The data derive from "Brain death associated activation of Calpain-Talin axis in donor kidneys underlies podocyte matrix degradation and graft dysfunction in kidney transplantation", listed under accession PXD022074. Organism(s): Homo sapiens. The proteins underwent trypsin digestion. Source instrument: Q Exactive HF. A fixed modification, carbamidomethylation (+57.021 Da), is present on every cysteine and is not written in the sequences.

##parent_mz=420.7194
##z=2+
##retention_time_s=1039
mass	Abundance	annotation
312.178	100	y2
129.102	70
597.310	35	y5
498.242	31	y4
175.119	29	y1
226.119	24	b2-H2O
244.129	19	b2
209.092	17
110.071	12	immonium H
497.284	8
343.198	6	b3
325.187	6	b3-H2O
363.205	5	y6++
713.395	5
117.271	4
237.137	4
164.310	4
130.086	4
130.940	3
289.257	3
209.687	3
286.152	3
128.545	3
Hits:
- DKVADHR: 0.90
Molecular formula: C34H57N13O12; Error: -0.9 ppm; Matched intensity: 67%; Order taken from the database: A4-D5